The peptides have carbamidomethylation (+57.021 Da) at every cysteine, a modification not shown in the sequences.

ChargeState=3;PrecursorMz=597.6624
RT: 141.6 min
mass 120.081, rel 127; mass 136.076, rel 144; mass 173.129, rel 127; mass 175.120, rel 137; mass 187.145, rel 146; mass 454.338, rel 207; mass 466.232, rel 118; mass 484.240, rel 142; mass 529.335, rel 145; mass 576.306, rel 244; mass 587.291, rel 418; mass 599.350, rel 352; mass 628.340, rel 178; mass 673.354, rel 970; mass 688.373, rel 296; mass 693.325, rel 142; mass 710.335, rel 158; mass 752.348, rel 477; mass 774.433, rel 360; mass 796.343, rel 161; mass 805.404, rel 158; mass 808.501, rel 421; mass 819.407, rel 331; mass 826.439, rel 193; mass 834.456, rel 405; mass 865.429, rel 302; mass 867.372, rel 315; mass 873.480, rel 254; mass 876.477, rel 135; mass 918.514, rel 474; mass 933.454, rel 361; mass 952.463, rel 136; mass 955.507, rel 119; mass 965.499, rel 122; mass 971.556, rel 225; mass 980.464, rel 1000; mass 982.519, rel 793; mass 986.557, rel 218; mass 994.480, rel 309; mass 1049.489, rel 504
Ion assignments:
y5: 576.306
y6: 673.354
b4: 454.338
b7: 808.501
b8: 971.556
imm(F): 120.081
imm(Y): 136.076
Top hit: KLVIPQEYFPSVDQK
Certainty: 90%
Lower-ranked matches: n/a
Elemental formula: C84H131N19O24 | Monoisotopic mass: 1789.9614 Da | Precursor error: +2.2 ppm | Cleavages seen: 5 of 14 | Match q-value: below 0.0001 | From protein: SAG-related sequence SRS30A (TGVEG_273130, V4ZLN9) | Taxon: Toxoplasma gondii | Precursor neutral mass: 1789.965 Da | Residues the ladder does not order: K1-I4, P5-E7, S11-K15

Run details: Organisms in this study: Homo sapiens and Toxoplasma gondii RH. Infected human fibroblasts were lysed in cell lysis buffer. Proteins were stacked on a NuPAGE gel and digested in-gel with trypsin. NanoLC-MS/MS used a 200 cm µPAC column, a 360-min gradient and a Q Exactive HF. The sample: strain: RH AP2XII-1 mAID / AP2XI-2 mAID; material: infected human foreskin fibroblast cells; genotype: AP2XII-1 and AP2XI-2 conditional double knockdown (auxin-inducible degron); treatment: indole-3-acetic acid (AP2 depletion); time: 48 h; medium: DMEM with 10% fetal bovine serum. Protease used: trypsin. Recorded on Q Exactive HF.